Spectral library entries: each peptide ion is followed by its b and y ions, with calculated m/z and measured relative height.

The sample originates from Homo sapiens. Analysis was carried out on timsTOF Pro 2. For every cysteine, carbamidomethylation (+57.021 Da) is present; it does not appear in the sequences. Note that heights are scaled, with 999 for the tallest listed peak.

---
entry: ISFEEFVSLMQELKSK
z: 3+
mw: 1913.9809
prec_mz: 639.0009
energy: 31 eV
mz: [348.192, 362.240, 432.236, 475.324, 477.234, 532.294, 581.829, 655.363, 719.884, 732.425, 753.345, 784.405, 852.414, 857.940, 863.466, 884.945, 901.456, 939.446, 976.550, 1063.582, 1162.650, 1309.718, 1567.804]
h: [292, 306, 634, 374, 310, 410, 474, 351, 812, 351, 488, 474, 465, 579, 356, 566, 999, 242, 397, 91, 319, 315, 269]
ann: ["b3", "y3", "y7 2+", "y4", "b4", "y9 2+", "y10 2+", "y11 2+", "y12 2+", "y6", "b6", "y13 2+", "b7", "y14 2+", "y7", "b15 2+", "y15 2+", "b8", "y8", "y9", "y10", "y11", "y13"]

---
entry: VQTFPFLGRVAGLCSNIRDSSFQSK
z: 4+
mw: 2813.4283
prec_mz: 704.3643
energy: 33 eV
mz: [329.182, 476.250, 596.304, 771.372, 833.456, 835.402, 1048.039, 1121.573, 1170.100, 1181.591, 1268.623]
h: [820, 753, 701, 425, 939, 999, 455, 634, 790, 634, 395]
ann: ["b3", "b4", "y5", "y13 2+", "b7", "y15 2+", "y19 2+", "y20 2+", "y21 2+", "y10", "y11"]

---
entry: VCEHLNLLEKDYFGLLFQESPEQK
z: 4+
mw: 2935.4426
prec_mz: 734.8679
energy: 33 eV
mz: [496.738, 501.267, 526.208, 588.299, 676.337, 717.341, 753.335, 757.869, 845.400, 850.912, 859.914, 866.419, 914.959, 916.456, 972.998, 979.481, 979.503, 992.468, 1046.532, 1105.552, 1108.546, 1110.562, 1218.599, 1236.641]
h: [488, 522, 522, 488, 522, 840, 414, 590, 363, 534, 846, 414, 51, 999, 988, 329, 290, 335, 449, 119, 272, 250, 340, 551]
ann: ["y8 2+", "y4", "b4", "y5", "b11 2+", "y6", "b6", "b12 2+", "y7", "y14 2+", "b14 2+", "b7", "y15 2+", "b15 2+", "b16 2+", "y16 2+", "b8", "y8", "b17 2+", "y9", "b9", "b18 2+", "b20 2+", "b10"]

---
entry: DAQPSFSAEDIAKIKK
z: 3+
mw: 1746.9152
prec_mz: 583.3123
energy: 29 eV
mz: [315.130, 388.292, 412.183, 499.215, 508.311, 516.387, 551.827, 587.424, 625.361, 668.877, 700.508, 717.404, 781.433, 815.535, 816.951, 944.578, 1102.647, 1249.715]
h: [274, 117, 218, 134, 164, 213, 326, 321, 272, 258, 181, 999, 413, 169, 171, 199, 82, 49]
ann: ["b3", "y3", "b4", "b5", "y9 2+", "y4", "y10 2+", "y5", "y11 2+", "y12 2+", "y6", "y13 2+", "y14 2+", "y7", "y15 2+", "y8", "y10", "y11"]

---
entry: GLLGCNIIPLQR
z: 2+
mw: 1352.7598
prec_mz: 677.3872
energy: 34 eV
mz: [284.197, 303.178, 341.218, 416.262, 501.249, 513.314, 615.292, 626.398, 728.376, 739.482, 841.460, 853.525, 938.513, 1013.556, 1051.597, 1070.578, 1179.655, 1183.662]
h: [206, 189, 189, 196, 321, 999, 257, 518, 189, 283, 199, 296, 194, 186, 140, 405, 31, 148]
ann: ["b3", "y2", "b4", "y3", "b5", "y4", "b6", "y5", "b7", "y6", "b8", "y7", "b9", "y8", "b10", "y9", "b11", "y10"]

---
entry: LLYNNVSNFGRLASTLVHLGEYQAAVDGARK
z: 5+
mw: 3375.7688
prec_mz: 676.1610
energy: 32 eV
mz: [216.140, 273.653, 323.188, 358.706, 374.251, 390.239, 394.225, 431.272, 458.254, 504.282, 539.786, 546.299, 604.307, 618.325, 632.818, 639.833, 645.368, 689.360, 696.375, 716.405, 717.393, 731.894, 757.889, 775.410, 787.442, 804.425, 807.423, 825.934, 863.965, 914.489, 915.501, 932.010, 958.005, 993.524, 1050.066, 1065.536, 1078.564, 1128.116, 1150.113, 1207.607, 1231.645, 1264.628, 1295.674, 1331.193, 1377.712, 1462.780, 1473.759]
h: [154, 277, 513, 452, 154, 249, 270, 811, 197, 169, 456, 999, 197, 123, 197, 162, 802, 260, 266, 365, 192, 149, 651, 236, 396, 182, 223, 180, 162, 160, 251, 158, 264, 346, 236, 123, 184, 268, 242, 28, 123, 182, 19, 212, 164, 158, 216]
ann: ["y4 2+", "y5 2+", "y6 2+", "y7 2+", "y3", "b3", "y8 2+", "y4", "y9 2+", "b4", "y10 2+", "y5", "y11 2+", "b5", "y12 2+", "b11 2+", "y6", "y13 2+", "b12 2+", "y7", "b6", "b13 2+", "y14 2+", "b14 2+", "y8", "b7", "y15 2+", "b15 2+", "y16 2+", "y17 2+", "y9", "b17 2+", "y18 2+", "y19 2+", "y20 2+", "b9", "y10", "y21 2+", "b21 2+", "y11", "b22 2+", "y12", "b23 2+", "b24 2+", "y13", "b13", "b27 2+"]

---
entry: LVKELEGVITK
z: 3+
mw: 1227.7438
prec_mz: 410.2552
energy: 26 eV
mz: [341.255, 361.245, 385.226, 470.297, 517.334, 646.377, 759.461, 888.504]
h: [721, 947, 999, 860, 565, 739, 947, 834]
ann: ["b3", "y3", "b7 2+", "b4", "y5", "y6", "y7", "y8"]

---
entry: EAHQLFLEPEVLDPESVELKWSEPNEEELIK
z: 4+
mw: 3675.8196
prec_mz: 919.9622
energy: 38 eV
mz: [420.224, 466.204, 484.745, 579.289, 597.793, 647.327, 703.869, 726.357, 761.383, 839.441, 921.978, 965.494, 967.481, 968.484, 971.504, 1030.015, 1032.002, 1078.542, 1100.547, 1136.055, 1187.579, 1192.597, 1194.579, 1242.131, 1293.647, 1355.179, 1373.658, 1406.731, 1521.758, 1523.738]
h: [488, 512, 372, 396, 328, 999, 440, 208, 523, 655, 468, 344, 360, 627, 188, 272, 100, 420, 220, 192, 551, 288, 260, 372, 180, 388, 280, 92, 156, 148]
ann: ["b7 2+", "b4", "b8 2+", "b5", "b10 2+", "b11 2+", "b12 2+", "b6", "b13 2+", "b7", "y15 2+", "y16 2+", "b17 2+", "b8", "y8", "y17 2+", "b18 2+", "y18 2+", "y9", "y19 2+", "y10", "y20 2+", "b10", "y21 2+", "b11", "y23 2+", "y11", "b12", "b13", "b26 2+"]

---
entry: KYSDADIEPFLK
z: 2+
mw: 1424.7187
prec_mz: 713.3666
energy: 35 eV
mz: [260.197, 292.166, 407.265, 494.225, 504.318, 565.262, 633.361, 680.289, 746.445, 793.373, 861.472, 922.415, 932.509, 1019.468, 1134.568, 1166.536, 1279.620, 1297.631]
h: [528, 321, 735, 999, 413, 471, 235, 775, 471, 402, 413, 270, 683, 57, 442, 230, 276, 144]
ann: ["y2", "b2", "y3", "b4", "y4", "b5", "y5", "b6", "y6", "b7", "y7", "b8", "y8", "b9", "y10", "b10", "b11", "y11"]

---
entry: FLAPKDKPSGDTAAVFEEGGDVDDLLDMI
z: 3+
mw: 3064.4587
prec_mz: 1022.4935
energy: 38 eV
mz: [261.160, 263.142, 378.169, 491.253, 578.803, 604.337, 664.846, 700.364, 749.899, 823.433, 834.391, 887.954, 952.475, 980.986, 1067.010, 1105.508, 1116.545, 1162.530, 1174.058, 1231.572, 1288.114, 1291.572, 1344.656, 1367.642, 1402.169, 1403.160, 1420.615, 1459.702]
h: [219, 438, 175, 355, 289, 188, 350, 456, 600, 999, 285, 237, 451, 451, 964, 48, 421, 210, 307, 557, 372, 162, 259, 390, 434, 131, 162, 197]
ann: ["b2", "y2", "y3", "y4", "b11 2+", "y5", "b13 2+", "b14 2+", "b15 2+", "b16 2+", "y7", "b17 2+", "b18 2+", "b19 2+", "b21 2+", "y10", "b22 2+", "y11", "b23 2+", "b24 2+", "b25 2+", "y12", "b26 2+", "y26 2+", "b27 2+", "y27 2+", "y13", "y28 2+"]